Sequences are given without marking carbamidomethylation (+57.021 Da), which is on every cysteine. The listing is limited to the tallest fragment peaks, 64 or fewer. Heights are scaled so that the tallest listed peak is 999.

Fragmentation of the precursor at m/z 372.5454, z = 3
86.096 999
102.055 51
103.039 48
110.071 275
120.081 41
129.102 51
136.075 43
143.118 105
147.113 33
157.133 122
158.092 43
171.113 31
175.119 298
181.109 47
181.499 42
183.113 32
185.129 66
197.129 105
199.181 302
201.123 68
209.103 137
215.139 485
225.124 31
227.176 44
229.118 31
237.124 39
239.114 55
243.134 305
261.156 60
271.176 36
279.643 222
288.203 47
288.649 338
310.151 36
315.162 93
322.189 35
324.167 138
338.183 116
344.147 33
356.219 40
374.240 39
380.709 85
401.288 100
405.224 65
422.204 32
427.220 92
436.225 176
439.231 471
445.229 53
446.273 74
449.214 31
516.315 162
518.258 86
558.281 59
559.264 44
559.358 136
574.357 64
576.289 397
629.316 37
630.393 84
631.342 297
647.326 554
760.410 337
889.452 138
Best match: LLELAHTYR
Chance of being right: 0.99
PTMs: none
Chemical formula: C51H82N14O14
Monoisotopic mass: 1114.6135 Da
Precursor error: +0.8 ppm
Explained intensity: 77%
Protein's organism: Toxoplasma gondii
Residues the ladder does not order: none
Labelled peaks: y1 = 175.12 | y2 = 338.18 | y3 = 439.23 | y4 = 576.29 | y4++ = 288.65 | y5 = 647.33 | y5++ = 324.17 | y6 = 760.41 | y6++ = 380.71 | y7 = 889.45 | y7++ = 445.23 | b2 = 227.18 | b3 = 356.22 | y1-NH3 = 158.09 | y3-NH3 = 422.20 | y4-H2O = 558.28 | y4-NH3 = 559.26 | y4-H2O++ = 279.64 | y5-H2O = 629.32 | y5-H2O++ = 315.16 | y7-H2O++ = 436.23 | a2 = 199.18 | internal LA-CO = 157.13 | internal AH-CO = 181.11 | internal LA = 185.13 | internal AH = 209.10 | internal LE-CO = 215.14 | internal LE-H2O = 225.12 | internal HT = 239.11 | internal LE = 243.13 | internal AHT = 310.15 | internal LAH = 322.19 | Imm-L/I = 86.10 | Imm-E = 102.06 | Imm-H = 110.07 | Imm-Y = 136.08

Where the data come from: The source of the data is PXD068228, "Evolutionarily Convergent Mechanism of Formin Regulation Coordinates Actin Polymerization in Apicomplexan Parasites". The sample originates from Toxoplasma gondii ME49. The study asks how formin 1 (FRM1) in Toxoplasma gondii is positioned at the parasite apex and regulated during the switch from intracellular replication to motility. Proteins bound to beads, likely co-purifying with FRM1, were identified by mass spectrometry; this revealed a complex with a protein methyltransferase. Conditions of this sample: strain: ME49; extract: in-gel tryptic digest. The enzyme used for digestion was trypsin. Note that the instrument was Orbitrap Eclipse.